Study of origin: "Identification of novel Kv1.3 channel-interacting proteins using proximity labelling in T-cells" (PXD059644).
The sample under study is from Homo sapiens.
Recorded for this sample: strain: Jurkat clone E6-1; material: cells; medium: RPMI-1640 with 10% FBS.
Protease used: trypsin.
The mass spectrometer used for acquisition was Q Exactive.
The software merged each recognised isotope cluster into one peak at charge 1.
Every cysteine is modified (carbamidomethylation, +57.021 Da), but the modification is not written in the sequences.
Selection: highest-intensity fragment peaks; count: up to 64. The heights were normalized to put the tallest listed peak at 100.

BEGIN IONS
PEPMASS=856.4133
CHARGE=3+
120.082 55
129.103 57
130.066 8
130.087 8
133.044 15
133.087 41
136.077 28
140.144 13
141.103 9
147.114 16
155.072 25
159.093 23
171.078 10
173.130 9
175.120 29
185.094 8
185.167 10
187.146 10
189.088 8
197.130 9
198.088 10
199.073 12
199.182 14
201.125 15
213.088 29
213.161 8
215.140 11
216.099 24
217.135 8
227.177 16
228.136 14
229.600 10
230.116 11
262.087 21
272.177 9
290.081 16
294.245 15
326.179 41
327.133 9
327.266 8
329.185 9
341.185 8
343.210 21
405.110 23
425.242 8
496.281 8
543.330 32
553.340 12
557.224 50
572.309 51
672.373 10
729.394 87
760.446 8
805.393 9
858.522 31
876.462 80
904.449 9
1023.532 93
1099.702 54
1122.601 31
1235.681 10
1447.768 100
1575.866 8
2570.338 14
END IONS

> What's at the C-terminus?
It is arginine (R).

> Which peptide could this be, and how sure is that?
CEDCQSLVKPDIVFFGESLPAR
Posterior probability: 99%

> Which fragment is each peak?
120.082 = imm F; 133.044 = a1; 173.130 = internal-SL-28; 175.120 = y1; 185.094 = internal-PD-28; 185.167 = internal-LV-28; 198.088 = internal-QS-18; 201.125 = internal-SL; 213.088 = internal-PD; 213.161 = internal-LV; 216.099 = internal-QS; 262.087 = a2; 290.081 = b2; 329.185 = internal-QSL; 341.185 = internal-KPD; 343.210 = y3; 405.110 = b3; 425.242 = internal-PDIV; 543.330 = y5; 572.309 = internal-PDIVF; 672.373 = y6; 729.394 = y7; 876.462 = y8; 1023.532 = y9; 1122.601 = y10; 1235.681 = y11; 1447.768 = y13; 1575.866 = y14